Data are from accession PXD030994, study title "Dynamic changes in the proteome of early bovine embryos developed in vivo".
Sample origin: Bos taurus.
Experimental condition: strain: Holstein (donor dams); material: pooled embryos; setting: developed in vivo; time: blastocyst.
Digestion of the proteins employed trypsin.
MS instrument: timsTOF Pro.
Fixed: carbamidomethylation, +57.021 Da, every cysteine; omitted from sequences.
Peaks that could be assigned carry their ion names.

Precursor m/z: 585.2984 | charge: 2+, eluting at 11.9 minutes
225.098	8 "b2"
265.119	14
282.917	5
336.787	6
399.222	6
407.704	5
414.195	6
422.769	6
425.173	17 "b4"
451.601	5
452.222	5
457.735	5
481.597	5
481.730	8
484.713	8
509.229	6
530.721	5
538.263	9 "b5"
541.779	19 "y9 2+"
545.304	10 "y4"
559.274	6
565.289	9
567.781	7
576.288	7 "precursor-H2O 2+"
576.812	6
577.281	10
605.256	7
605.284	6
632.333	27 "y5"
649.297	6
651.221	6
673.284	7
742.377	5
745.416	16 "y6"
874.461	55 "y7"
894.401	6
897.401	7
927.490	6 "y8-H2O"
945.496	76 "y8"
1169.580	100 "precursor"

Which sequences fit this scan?
  SHAELSEQIR [near certain, 99%]

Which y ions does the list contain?
y4, y5, y6, y7, y8 and y9.